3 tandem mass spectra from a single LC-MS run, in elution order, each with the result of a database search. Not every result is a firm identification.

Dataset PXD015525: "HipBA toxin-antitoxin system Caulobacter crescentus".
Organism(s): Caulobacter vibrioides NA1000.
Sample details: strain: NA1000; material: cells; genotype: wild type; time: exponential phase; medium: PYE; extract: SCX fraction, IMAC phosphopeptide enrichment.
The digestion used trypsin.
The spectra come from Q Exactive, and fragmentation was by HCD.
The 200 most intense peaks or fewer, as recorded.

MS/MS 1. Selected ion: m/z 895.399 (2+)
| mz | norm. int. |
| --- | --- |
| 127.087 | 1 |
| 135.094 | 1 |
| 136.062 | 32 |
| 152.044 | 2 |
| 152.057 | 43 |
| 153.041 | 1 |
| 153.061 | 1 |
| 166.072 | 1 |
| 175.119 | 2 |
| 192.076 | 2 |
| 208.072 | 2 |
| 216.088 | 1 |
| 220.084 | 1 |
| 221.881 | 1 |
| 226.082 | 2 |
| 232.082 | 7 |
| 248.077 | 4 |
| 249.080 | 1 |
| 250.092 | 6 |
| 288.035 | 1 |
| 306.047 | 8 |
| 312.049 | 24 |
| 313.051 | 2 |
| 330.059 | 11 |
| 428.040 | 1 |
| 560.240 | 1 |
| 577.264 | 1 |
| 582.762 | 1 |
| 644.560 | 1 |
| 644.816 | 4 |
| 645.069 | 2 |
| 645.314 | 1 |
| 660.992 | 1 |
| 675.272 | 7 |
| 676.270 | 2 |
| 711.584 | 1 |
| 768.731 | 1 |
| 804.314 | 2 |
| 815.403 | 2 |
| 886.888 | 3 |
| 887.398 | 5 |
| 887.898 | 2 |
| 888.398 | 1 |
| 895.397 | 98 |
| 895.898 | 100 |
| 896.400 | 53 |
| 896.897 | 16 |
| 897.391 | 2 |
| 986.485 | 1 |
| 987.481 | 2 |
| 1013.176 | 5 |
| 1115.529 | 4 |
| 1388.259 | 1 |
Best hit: [Gln->pyro-Glu]-QRYEDEGNPYHATAR [90%]
Elemental formula: C76H108N24O27
Protein's organism: Caulobacter vibrioides
Order taken from the database: Q1-E4, G7-N8, P9-A14
Fragment matches: 175.119 (y1), 560.240 (b4), 675.272 (b5), 676.270 (b5 M+1), 804.314 (b6), 815.403 (y7), 886.888 (p-NH3 2+), 895.397 (p 2+), 895.898 (p 2+ M+1), 896.400 (p 2+ M+2), 896.897 (p 2+ M+3), 986.485 (y9), 987.481 (y9 M+1), 1115.529 (y10)

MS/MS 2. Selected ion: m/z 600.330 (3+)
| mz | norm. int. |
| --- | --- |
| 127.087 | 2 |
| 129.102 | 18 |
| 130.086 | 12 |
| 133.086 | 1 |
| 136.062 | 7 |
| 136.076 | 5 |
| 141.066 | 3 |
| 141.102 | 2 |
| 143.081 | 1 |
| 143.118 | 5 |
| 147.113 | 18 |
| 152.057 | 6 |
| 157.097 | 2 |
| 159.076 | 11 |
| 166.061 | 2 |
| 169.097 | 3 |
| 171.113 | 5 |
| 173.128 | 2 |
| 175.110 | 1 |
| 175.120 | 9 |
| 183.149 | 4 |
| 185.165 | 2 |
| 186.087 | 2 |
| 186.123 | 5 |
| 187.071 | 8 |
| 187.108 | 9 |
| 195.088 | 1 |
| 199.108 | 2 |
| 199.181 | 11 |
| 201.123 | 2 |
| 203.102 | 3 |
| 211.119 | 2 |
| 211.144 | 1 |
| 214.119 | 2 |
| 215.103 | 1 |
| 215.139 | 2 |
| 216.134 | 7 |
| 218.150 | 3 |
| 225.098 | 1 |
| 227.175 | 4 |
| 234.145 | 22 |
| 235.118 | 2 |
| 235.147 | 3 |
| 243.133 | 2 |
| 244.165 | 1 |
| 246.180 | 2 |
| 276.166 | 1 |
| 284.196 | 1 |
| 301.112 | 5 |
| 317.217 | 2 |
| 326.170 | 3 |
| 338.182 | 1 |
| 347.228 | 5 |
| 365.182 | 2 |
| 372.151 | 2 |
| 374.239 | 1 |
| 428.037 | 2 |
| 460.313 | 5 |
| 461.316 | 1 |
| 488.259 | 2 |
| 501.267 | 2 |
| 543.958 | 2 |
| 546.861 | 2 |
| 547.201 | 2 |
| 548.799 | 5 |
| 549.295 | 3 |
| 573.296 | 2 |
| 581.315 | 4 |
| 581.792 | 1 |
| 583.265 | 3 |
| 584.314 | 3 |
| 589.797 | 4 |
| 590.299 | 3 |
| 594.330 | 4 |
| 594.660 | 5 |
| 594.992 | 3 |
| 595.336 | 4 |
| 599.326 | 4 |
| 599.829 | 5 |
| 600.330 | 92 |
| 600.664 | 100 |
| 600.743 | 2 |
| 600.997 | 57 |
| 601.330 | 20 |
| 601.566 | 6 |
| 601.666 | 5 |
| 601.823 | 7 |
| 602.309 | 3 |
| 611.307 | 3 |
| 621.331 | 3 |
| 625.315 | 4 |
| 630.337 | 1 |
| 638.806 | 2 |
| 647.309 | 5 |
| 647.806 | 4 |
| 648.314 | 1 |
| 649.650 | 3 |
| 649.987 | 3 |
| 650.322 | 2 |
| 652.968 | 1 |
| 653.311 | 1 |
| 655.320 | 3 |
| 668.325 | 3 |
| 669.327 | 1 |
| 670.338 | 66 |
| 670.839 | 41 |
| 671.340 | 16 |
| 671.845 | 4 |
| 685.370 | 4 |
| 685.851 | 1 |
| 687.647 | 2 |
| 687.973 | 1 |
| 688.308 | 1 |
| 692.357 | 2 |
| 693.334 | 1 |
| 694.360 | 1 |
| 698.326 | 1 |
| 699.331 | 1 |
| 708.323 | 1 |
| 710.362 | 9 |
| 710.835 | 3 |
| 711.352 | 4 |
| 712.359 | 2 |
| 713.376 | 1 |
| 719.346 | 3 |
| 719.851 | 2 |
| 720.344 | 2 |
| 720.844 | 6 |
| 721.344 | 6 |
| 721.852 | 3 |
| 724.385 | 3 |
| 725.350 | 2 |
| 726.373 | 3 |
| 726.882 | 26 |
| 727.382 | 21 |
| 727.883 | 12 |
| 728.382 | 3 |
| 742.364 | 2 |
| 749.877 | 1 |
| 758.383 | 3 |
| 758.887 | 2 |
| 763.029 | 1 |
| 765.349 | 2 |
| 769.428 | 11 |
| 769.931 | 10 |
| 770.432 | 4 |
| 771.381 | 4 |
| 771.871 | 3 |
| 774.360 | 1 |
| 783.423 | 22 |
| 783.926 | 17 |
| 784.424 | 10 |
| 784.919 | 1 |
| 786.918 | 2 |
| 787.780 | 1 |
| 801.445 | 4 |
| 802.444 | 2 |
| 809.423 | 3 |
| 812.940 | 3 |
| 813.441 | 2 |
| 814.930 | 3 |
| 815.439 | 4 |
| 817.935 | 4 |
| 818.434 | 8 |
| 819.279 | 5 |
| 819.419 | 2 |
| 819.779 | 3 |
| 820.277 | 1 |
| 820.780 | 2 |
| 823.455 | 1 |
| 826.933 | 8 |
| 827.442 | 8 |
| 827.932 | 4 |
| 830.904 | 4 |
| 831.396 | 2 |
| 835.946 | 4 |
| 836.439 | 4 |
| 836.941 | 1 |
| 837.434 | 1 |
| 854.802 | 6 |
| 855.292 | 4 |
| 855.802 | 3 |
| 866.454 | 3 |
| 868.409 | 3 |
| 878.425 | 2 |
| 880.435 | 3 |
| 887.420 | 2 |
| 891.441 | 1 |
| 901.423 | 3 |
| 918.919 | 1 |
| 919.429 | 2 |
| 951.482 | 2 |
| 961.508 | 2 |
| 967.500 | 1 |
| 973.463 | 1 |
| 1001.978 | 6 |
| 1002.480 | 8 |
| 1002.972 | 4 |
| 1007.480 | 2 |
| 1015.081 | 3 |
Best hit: ARLNEQIRDAGDILSK [55%] / ARLNEQIRDAGDLLSK [30%]
Fragment matches for the first candidate: 129.102 (y1-H2O), 130.086 (y1-NH3), 147.113 (y1), 211.119 (b2-NH3), 216.134 (y2-H2O), 234.145 (y2), 235.147 (y2 M+1), 347.228 (y3), 372.151 (int(NEQ)), 460.313 (y4), 461.316 (y4 M+1), 548.799 (b9 2+), 584.314 (b5), 594.330 (p-H2O 3+), 594.660 (p-H2O 3+ M+1), 594.992 (p-H2O 3+ M+2), 600.330 (p 3+), 600.664 (p 3+ M+1), 600.997 (p 3+ M+2), 601.330 (p 3+ M+3), 670.338 (b12 2+), 670.839 (b12 2+ M+1), 671.340 (b12 2+ M+2), 671.845 (b12 2+ M+3), 694.360 (b6-H2O), 726.882 (b13 2+), 727.382 (b13 2+ M+1), 727.883 (b13 2+ M+2), 728.382 (b13 2+ M+3), 783.423 (b14 2+), 783.926 (b14 2+ M+1), 784.424 (b14 2+ M+2), 817.935 (b15-H2O 2+), 818.434 (b15-H2O 2+ M+1), 826.933 (b15 2+), 827.442 (b15 2+ M+1)

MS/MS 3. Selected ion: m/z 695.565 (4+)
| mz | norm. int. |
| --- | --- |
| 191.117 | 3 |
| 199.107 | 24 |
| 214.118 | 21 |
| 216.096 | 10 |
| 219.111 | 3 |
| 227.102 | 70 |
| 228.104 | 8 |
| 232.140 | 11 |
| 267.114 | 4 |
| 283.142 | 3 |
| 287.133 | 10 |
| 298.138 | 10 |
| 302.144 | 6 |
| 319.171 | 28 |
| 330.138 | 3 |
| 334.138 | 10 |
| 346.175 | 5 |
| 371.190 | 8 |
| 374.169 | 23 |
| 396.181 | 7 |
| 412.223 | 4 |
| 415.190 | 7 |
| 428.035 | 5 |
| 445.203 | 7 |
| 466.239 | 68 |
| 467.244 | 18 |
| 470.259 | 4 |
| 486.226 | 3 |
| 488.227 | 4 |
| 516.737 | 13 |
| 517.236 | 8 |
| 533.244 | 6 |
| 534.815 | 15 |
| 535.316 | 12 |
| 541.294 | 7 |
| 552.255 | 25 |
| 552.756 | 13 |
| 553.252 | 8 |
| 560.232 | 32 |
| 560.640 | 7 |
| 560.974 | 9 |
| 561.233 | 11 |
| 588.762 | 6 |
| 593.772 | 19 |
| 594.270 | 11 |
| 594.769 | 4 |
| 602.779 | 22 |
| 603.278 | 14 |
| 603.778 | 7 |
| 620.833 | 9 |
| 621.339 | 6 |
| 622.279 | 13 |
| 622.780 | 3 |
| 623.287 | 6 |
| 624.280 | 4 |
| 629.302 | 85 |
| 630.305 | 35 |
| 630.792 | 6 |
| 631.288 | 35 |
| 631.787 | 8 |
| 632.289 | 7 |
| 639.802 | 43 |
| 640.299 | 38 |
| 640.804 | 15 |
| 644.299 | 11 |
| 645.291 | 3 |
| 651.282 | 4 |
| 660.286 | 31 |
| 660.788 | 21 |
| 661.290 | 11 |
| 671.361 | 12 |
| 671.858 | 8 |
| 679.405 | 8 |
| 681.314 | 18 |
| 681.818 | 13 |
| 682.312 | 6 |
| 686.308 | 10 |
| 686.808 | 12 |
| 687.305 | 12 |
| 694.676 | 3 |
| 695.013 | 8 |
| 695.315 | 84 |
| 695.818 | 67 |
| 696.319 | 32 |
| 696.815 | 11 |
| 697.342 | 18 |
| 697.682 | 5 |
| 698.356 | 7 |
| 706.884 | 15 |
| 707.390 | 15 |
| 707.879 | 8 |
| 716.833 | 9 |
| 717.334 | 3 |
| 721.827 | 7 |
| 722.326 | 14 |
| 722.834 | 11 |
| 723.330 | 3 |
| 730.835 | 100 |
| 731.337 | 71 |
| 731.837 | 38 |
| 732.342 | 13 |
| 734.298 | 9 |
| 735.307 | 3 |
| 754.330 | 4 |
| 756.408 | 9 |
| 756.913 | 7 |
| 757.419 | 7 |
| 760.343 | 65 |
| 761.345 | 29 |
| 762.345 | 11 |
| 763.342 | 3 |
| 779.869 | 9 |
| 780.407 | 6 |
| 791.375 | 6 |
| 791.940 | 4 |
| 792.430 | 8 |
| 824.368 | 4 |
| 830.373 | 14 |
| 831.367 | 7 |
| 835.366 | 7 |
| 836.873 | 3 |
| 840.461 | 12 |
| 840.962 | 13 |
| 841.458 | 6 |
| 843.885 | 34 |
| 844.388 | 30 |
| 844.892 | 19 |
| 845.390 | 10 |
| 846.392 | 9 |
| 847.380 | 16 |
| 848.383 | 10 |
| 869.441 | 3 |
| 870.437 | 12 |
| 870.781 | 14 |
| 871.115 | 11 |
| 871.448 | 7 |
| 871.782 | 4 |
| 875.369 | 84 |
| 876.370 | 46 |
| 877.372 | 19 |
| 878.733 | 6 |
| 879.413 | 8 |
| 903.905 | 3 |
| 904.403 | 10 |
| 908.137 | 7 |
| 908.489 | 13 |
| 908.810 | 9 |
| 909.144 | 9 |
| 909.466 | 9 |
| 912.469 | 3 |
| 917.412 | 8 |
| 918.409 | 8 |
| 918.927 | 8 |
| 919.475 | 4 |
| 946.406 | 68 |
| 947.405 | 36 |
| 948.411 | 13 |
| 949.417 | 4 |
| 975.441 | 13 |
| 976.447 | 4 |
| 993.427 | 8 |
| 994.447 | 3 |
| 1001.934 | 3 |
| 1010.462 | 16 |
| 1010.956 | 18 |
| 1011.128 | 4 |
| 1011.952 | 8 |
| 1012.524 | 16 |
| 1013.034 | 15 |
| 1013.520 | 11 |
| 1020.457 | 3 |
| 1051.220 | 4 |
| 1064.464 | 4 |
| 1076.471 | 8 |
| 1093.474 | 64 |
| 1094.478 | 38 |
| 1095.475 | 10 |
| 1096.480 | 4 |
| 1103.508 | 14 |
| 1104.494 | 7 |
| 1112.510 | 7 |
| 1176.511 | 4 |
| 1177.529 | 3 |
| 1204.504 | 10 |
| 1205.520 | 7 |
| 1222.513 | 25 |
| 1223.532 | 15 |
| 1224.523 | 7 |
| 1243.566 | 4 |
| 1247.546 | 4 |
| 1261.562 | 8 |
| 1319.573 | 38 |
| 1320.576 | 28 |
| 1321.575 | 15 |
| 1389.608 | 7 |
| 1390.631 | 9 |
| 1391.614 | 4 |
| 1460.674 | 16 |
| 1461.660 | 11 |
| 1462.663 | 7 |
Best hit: NVMDHHLGAGATGQAPEFADMYFSGR [99%]
Elemental formula: C120H175N35O38S2
Protein's organism: Caulobacter vibrioides
Order taken from the database: N1-V2, M3-H6, G25-R26
Fragment matches: 191.117 (int(FA-CO)), 199.107 (int(PE-CO)), 214.118 (b2), 219.111 (int(FA)), 227.102 (int(PE)), 228.104 (int(PE) M+1), 232.140 (y2), 287.133 (int(TGQ)), 298.138 (int(APE)), 302.144 (b8 3+), 319.171 (y3), 334.138 (int(FAD)), 374.169 (int(PEF)), 415.190 (b7-H2O 2+), 466.239 (y4), 467.244 (y4 M+1), 488.227 (b9 2+), 516.737 (b10 2+), 517.236 (b10 2+ M+1), 552.255 (b11 2+), 552.756 (b11 2+ M+1), 560.232 (int(PEFAD)), 561.233 (int(PEFAD) M+1), 593.772 (b12-H2O 2+), 594.270 (b12-H2O 2+ M+1), 594.769 (b12-H2O 2+ M+2), 602.779 (b12 2+), 603.278 (b12 2+ M+1), 603.778 (b12 2+ M+2), 622.279 (b13-H2O 2+), 622.780 (b13-H2O 2+ M+1), 629.302 (y5), 630.305 (y5 M+1), 631.288 (b13 2+), 631.787 (b13 2+ M+1), 632.289 (b13 2+ M+2), 651.282 (y11-H2O 2+), 660.286 (y11 2+), 660.788 (y11 2+ M+1), 661.290 (y11 2+ M+2), 686.308 (b14-H2O 2+), 686.808 (b14-NH3 2+), 687.305 (b14-NH3 2+ M+1), 721.827 (b15-H2O 2+), 722.326 (b15-NH3 2+), 722.834 (b15-NH3 2+ M+1), 723.330 (b15-NH3 2+ M+2), 730.835 (b15 2+), 731.337 (b15 2+ M+1), 731.837 (b15 2+ M+2), 732.342 (b15 2+ M+3), 734.298 (b6), 735.307 (b6 M+1), 760.343 (y6), 761.345 (y6 M+1), 762.345 (y6 M+2), 763.342 (y6 M+3), 835.366 (b17-NH3 2+), 843.885 (b17 2+), 844.388 (b17 2+ M+1), 844.892 (b17 2+ M+2), 845.390 (b17 2+ M+3), 847.380 (b7), 848.383 (b7 M+1), 875.369 (y7), 876.370 (y7 M+1), 877.372 (y7 M+2), 904.403 (b8), 917.412 (b18 2+), 946.406 (y8), 947.405 (y8 M+1), 948.411 (y8 M+2), 949.417 (y8 M+3), 975.441 (b9), 976.447 (b9 M+1), 1001.934 (b20-NH3 2+), 1010.462 (b20 2+), 1010.956 (b20 2+ M+1), 1093.474 (y9), 1094.478 (y9 M+1), 1095.475 (y9 M+2), 1096.480 (y9 M+3), 1103.508 (b11), 1204.504 (y10-H2O), 1222.513 (y10), 1243.566 (b13-H2O), 1261.562 (b13), 1319.573 (y11), 1320.576 (y11 M+1), 1321.575 (y11 M+2), 1389.608 (b14), 1460.674 (b15)